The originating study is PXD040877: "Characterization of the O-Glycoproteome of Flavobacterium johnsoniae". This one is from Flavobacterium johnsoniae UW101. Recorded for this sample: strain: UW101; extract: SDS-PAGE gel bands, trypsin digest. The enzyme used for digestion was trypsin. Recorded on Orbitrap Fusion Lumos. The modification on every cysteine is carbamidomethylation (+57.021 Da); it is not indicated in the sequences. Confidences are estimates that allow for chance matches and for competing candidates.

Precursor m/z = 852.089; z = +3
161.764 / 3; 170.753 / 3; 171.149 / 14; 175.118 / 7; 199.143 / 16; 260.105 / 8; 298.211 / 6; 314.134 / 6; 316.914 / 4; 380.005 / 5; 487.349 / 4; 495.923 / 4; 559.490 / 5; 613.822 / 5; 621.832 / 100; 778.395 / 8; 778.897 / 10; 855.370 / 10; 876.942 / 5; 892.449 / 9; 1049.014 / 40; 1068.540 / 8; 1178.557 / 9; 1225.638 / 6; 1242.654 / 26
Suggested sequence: VVVCPTDVEPTDPRSYYSVSKR (confidence 0.90)
Formula: C111H176N30O37S
Calculated mass: 2553.2533 Da
Bonds covered: 7 of 21
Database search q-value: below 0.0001
Observed mass: 2553.245 Da
Identified fragments: 175.118: y1, 1242.654: y10, 621.832: y10++, 778.395: y13++, 892.449: y15++, 1049.014: y18++, 1178.557: y20++, 199.143: b2, 298.211: b3, 1225.638: y10-NH3, 171.149: a2, 260.105: internal VC, 314.134: internal PTD, 778.897: y13++ isotope